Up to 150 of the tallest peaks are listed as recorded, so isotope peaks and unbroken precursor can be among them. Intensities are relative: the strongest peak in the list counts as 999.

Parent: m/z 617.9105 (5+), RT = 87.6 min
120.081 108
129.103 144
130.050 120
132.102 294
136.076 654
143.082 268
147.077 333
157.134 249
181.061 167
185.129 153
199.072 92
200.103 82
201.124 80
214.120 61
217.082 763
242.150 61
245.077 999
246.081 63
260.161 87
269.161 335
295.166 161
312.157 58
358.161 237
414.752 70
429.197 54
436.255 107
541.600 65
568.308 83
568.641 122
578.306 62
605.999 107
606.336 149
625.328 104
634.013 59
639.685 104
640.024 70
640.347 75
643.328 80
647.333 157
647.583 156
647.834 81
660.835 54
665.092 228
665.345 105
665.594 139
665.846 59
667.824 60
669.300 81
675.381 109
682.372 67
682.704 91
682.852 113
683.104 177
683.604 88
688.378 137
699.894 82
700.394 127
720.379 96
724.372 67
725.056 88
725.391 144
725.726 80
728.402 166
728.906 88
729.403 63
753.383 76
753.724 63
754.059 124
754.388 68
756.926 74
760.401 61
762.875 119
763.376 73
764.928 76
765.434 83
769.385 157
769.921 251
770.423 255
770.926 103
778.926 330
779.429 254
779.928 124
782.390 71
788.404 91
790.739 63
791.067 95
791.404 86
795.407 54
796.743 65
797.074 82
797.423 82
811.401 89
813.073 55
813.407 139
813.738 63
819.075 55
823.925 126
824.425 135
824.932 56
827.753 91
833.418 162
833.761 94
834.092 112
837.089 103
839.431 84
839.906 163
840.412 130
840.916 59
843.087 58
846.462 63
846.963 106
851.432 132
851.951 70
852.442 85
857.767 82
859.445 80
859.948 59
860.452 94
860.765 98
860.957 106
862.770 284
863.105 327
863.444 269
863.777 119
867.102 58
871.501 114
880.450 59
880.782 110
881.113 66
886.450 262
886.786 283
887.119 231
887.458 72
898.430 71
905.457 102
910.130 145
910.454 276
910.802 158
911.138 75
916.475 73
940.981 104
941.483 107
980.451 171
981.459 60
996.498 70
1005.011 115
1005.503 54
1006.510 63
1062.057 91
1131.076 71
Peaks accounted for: y1 (132.10), y2 (269.16), y5 (640.35), y5^3+ (214.12), y6 (769.39), y7 (898.43), y13^2+ (797.42), y15^2+ (905.46), y16^2+ (940.98), y17^2+ (1005.01), y22^3+ (862.77), y23^3+ (886.45), y24^3+ (910.13), b2 (245.08), b3 (358.16), b4 (429.20), y5-NH3^2+ (312.16), y13-H2O^2+ (788.40), y17-NH3^2+ (996.50), a2 (217.08), b2 isotope (246.08), y22^3+ isotope (863.11), y22^3+ 2nd isotope (863.44), y22^3+ 3rd isotope (863.78), y23^3+ isotope (886.79), y23^3+ 2nd isotope (887.12), y23^3+ 3rd isotope (887.46), y16^2+ isotope (941.48)
Peptide: DELAAAQQHLQASEQRVAQLEEENKHL (99%)
Chemical formula: C129H209N41O47 | Calculated monoisotopic mass: 3084.5225 Da | Error: -2.1 ppm | Backbone bonds with an ion: 13 of 26 | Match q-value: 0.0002 | Species: Trichoplusia ni | Order not shown by the fragments: D1-E2, A6-L10, S13-E14, Q15-L20, E23-K25

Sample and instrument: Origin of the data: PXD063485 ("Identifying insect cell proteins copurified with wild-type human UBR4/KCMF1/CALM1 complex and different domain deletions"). Species of origin: Trichoplusia ni. Sample details: strain: High Five cells; material: purified recombinant human UBR4/KCMF1/CALM1 complex with copurified insect proteins; extract: HisTrap affinity and size-exclusion purification. Proteins were cut into peptides with Asp-N. The spectra come from Orbitrap Exploris 480, and fragmentation was by HCD.